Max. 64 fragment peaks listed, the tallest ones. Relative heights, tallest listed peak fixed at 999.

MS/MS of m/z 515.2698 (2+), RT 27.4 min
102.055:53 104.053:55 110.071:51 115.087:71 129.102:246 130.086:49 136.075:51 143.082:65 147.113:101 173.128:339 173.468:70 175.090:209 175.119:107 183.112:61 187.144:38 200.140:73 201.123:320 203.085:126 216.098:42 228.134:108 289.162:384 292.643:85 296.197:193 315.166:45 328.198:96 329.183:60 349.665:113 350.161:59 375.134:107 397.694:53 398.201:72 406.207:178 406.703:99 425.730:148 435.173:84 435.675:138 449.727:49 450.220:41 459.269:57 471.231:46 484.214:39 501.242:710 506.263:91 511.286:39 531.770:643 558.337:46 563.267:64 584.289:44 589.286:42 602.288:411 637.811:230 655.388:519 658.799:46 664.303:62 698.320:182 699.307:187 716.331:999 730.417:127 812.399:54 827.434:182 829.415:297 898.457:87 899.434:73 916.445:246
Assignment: LSINTPDNR
Assignment confidence: very high, 99%
Other contenders: nothing close
Modifications: none
Formula: C42H72N14O16
Theoretical neutral mass: 1028.5251 Da
Precursor error: -0.0 ppm
Share of listed intensity explained: 55%
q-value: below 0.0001
Precursor neutral mass: 1028.525 Da
Ion assignments:
* 173.128 = a2
* 175.119 = y1
* 183.112 = b2-H2O
* 200.140 = internal IN-CO
* 201.123 = b2
* 216.098 = internal NT
* 228.134 = internal IN
* 289.162 = y2
* 292.643 = y5-H2O(2+)
* 296.197 = b3-H2O
* 315.166 = internal SIN
* 329.183 = internal INT
* 349.665 = y6-H2O(2+)
* 406.207 = y7-H2O(2+)
* 449.727 = y8-H2O(2+)
* 484.214 = y4-NH3
* 501.242 = y4
* 506.263 = prec-H2O(2+)
* 511.286 = b5-H2O
* 602.288 = y5
* 698.320 = y6-H2O
* 699.307 = y6-NH3
* 716.331 = y6
* 829.415 = y7
* 916.445 = y8

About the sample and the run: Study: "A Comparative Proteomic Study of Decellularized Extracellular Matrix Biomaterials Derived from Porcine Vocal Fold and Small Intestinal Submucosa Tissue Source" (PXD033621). The specimen is from Sus scrofa. Sample details: material: vocal fold; treatment: native (not decellularized). The sample was digested using trypsin. Measured on Orbitrap Fusion.